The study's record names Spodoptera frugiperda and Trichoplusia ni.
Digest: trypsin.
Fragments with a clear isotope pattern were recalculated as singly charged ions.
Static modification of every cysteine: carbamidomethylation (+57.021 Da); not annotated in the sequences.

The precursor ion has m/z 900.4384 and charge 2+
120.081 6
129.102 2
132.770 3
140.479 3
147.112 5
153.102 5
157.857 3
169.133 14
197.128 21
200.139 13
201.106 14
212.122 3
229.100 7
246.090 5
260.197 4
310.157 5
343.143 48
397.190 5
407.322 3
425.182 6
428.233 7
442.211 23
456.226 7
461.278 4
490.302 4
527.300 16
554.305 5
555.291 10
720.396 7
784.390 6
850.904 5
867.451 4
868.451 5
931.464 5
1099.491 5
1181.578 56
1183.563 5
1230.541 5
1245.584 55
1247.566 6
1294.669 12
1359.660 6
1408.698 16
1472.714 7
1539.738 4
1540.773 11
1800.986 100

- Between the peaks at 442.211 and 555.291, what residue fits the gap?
  The observed gap, 113.080, agrees with the residue mass of leucine or isoleucine (L/I), 113.084.

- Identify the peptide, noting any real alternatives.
  VPMNIGEQFTEM(ox)FIK 0.99

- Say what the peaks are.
  imm. F 120.081, y1-18 129.102, y1 147.112, a2 169.133, b2 197.128, y2 260.197, b3-18 310.157, PMN internal 343.143, b4-17 425.182, b4 442.211, PMNI internal 456.226, y4-64 490.302, a5 527.300, y4 554.305, b5 555.291, y6-64 720.396, y6 784.390, y14^2 850.904, y7 931.464, y10-64 1181.578, y10 1245.584, y11-64 1294.669, y12 1472.714

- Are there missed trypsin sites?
  It has none.